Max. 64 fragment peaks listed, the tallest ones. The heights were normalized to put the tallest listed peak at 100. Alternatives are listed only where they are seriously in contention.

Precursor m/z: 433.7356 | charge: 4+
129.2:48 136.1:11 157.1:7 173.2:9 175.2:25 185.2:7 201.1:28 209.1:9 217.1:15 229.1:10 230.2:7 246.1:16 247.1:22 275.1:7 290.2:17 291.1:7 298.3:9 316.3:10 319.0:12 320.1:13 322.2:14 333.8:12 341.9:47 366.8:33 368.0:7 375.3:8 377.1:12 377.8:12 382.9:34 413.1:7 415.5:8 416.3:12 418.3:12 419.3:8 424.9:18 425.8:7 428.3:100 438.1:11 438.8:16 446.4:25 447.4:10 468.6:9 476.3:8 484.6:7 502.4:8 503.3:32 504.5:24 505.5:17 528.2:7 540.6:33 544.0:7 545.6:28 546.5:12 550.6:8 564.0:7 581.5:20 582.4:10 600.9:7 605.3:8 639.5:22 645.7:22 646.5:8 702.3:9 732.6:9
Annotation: y1 at 175.2, y2 at 246.1, y3 at 375.3, y4 at 503.3, y6²⁺ at 366.8, y9²⁺ at 502.4, y11²⁺ at 581.5, y12²⁺ at 645.7, y13²⁺ at 702.3, y15³⁺ at 540.6, b2 at 201.1, y1-H2O at 157.1, y2-NH3 at 229.1, a2 at 173.2, y5²⁺ or y8³⁺ at 316.3
Candidates:
#1 LSEIKASGVDTKQEAR (very strong)
Calculated mass: 1730.9163 Da; Matched intensity: 26%; Bond coverage: 11 of 15; Protein's organism: Methylorubrum extorquens; Measured neutral mass: 1730.913 Da; Residues whose order the peaks leave open: A6-S7, G8-D10, T11-K12

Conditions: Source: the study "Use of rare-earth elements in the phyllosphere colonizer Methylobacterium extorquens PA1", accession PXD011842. Sampled organism(s): Methylorubrum extorquens PA1. Experimental condition: strain: PA1; material: bacterial cells. Proteolysis was carried out with trypsin. Which instrument and fragmentation? Orbitrap Fusion and HCD. Fragment masses are of low resolution, good to about 0.5 m/z.